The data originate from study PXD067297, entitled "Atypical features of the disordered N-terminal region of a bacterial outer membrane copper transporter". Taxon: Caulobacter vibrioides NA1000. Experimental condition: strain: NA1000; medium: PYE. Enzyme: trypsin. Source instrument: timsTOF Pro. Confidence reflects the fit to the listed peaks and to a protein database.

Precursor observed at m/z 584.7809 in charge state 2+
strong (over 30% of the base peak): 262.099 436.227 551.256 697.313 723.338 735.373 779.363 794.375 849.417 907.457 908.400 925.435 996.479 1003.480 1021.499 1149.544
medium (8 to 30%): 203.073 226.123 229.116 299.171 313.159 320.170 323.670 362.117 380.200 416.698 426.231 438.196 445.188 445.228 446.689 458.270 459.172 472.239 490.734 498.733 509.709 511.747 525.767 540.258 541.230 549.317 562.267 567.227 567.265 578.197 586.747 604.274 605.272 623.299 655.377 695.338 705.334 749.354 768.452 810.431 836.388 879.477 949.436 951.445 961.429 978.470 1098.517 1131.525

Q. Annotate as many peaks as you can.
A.
b3-H2O: 226.123
int(DL): 229.116
y2: 262.099
int(ALN): 299.171
int(LNHA): 436.227
b9-H2O++: 445.228
b5: 472.239
y9++: 498.733
y10-H2O++: 540.258
y6: 697.313
b7-H2O: 705.334
b7: 723.338
b8: 794.375
b9: 907.457
y8-NH3: 908.400
y8: 925.435
y9-H2O: 978.470
y9: 996.479
b10-H2O: 1003.480
b10: 1021.499

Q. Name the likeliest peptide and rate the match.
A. ATADLNHALNE (99%)

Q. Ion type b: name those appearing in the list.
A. b5, b7, b8, b9 and b10.

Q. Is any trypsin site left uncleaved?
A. Missed sites: 0.